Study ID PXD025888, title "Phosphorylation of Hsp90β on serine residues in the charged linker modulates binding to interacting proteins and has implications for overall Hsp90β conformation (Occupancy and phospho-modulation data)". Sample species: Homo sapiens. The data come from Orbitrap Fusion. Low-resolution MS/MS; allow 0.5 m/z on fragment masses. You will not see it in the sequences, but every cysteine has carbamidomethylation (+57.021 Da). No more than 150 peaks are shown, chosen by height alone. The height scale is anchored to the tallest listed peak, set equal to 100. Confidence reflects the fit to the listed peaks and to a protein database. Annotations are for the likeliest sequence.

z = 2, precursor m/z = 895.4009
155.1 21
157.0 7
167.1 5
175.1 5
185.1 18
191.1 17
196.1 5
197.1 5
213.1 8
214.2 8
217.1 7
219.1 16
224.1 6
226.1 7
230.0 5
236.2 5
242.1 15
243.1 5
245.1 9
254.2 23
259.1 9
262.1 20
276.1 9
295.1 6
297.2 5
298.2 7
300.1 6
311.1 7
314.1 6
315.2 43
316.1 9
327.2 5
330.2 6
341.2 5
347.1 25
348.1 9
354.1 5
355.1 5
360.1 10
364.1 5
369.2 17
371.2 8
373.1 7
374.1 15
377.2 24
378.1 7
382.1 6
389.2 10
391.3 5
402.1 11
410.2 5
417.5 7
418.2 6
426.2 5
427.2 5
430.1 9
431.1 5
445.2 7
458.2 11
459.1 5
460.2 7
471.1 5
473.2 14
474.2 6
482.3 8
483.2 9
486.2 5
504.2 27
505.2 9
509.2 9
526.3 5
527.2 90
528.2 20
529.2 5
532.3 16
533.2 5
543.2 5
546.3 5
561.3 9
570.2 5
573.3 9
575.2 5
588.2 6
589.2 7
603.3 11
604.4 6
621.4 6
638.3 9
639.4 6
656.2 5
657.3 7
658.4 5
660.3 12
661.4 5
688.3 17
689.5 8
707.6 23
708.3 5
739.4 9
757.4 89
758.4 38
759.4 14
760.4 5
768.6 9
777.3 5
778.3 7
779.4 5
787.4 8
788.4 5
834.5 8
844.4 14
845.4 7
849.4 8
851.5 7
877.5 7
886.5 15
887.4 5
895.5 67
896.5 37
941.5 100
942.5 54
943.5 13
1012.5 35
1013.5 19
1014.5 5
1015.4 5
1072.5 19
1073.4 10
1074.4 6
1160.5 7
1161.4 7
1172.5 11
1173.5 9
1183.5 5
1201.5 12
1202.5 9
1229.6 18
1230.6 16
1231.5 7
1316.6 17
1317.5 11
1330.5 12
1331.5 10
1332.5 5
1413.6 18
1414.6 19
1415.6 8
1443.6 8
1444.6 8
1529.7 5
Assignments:
y1 +K(+8.01)	155.1
y2 +V	254.2
y3 +D	369.2
y4 +Y	532.3
y5 +A	603.3
y6 +G	660.3
y7 +P	757.4
y8 +S	844.4
y9 +P	941.5
y10 +A	1012.5
y11 +C	1172.5
y12 +G	1229.6
y13 +S	1316.6
y14 +P	1413.6
y14^2	707.6
b2 +FN	262.1
b3 +D	377.2
b4 +P	474.2
b5 +S	561.3
b7 +GC	778.3
b8 +A	849.4
y2-H2O	236.2
y7-H2O	739.4
b2-NH3	245.1
b3-NH3	360.1
b5-H2O	543.2
b10-H2O	1015.4
p-H2O^2	886.5
b3 M+1	378.1
y5 M+1	604.4
y6 M+1	661.4
y7 M+1	758.4
y8 M+1	845.4
y9 M+1	942.5
y10 M+1	1013.5
y11 M+1	1173.5
y12 M+1	1230.6
y13 M+1	1317.5
y14 M+1	1414.6
Best match: FNDPSGCAPSPGAYDVK(+8.01) (high, 99%)
Modifications: a heavy SILAC label on K17
Precursor mass error: +0.2 ppm
Cleavages seen: 15 of 16
Observed mass: 1788.787 Da